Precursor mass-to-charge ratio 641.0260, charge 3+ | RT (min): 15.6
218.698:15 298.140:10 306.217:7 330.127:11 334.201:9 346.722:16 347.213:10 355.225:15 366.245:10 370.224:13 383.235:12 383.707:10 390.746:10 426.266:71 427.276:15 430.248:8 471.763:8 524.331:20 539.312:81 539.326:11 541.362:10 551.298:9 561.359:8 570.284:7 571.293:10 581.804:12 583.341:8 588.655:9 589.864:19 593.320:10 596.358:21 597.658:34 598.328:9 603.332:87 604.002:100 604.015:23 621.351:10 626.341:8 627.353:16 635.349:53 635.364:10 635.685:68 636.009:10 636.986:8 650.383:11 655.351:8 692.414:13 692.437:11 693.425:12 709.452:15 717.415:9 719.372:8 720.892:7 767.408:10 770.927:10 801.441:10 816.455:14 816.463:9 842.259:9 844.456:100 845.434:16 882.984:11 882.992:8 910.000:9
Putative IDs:
1) RILTGSSEPEAAPAPRRL - 90%
Formula: C82H141N27O26
Error: +1.1 ppm
Intensity explained: 45%
Protein's organism: Mus musculus
Peak labels:
  298.140 internal-PEA
  355.225 y6++
  366.245 b3-NH3
  390.746 y7++
  426.266 y8++
  427.276 y3-NH3
  524.331 y4-NH3
  539.312 y10++
  541.362 y4
  551.298 y16+++
  571.293 b11++
  635.349 precursor-NH3+++
  635.685 precursor-NH3+++ 13C
  655.351 b13++
  692.414 y6-NH3
  709.452 y6
  719.372 y14++
  816.455 a8
  844.456 b8
  882.984 y17++

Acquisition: Sampled organism(s): Mus musculus. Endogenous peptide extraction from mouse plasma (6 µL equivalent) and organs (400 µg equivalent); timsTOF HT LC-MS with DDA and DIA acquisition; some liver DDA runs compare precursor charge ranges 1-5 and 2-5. Keep in mind that nobody digested this sample with a protease before measuring it. Acquired on timsTOF HT.